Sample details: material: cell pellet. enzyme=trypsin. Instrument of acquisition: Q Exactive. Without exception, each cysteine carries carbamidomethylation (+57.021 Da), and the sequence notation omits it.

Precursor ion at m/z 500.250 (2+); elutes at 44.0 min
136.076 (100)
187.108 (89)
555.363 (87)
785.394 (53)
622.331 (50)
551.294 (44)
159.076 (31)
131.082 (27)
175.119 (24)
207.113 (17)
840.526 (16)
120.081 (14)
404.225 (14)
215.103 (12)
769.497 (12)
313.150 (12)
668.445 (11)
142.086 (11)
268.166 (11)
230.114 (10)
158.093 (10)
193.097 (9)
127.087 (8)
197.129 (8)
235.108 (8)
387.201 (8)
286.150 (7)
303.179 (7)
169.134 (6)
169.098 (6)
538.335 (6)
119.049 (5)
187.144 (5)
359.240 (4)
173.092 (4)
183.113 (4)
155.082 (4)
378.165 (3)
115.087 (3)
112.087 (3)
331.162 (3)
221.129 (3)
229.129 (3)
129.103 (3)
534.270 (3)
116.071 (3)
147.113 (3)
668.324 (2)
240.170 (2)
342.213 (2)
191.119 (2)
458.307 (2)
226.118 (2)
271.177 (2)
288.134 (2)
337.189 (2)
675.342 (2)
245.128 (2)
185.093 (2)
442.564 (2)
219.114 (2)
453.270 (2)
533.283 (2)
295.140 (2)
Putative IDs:
#1 DVYAFTGAR (confidence 99%)
Mods: none
Calculated mass: 998.4821 Da
Matched intensity: 66%
Bond coverage: 6 of 8
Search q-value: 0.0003
From protein: DNA-directed RNA polymerase subunit delta (HMPREF9195_01507, A0AA87NLR2)
Location: 163-171
Order taken from the database: D1-V2, G7-A8
Ion assignments: imm(R-NH3) = 112.087, imm(F) = 120.081, TG-CO internal = 131.082, imm(Y) = 136.076, y1-NH3+ = 158.093, TG internal = 159.076, y1+ = 175.119, a2+ = 187.108, AF-CO internal = 191.119, YA-CO internal = 207.113, b2+ = 215.103, AF internal = 219.114, y2-NH3+ = 229.129, TGA internal = 230.114, YA internal = 235.108, y3-NH3+ = 286.150, y3+ = 303.179, b3+ = 378.165, y4-NH3+ = 387.201, y4+ = 404.225, y5-H2O+ = 533.283, y5-NH3+ = 534.270, y5+ = 551.294, y6+ = 622.331, y7+ = 785.394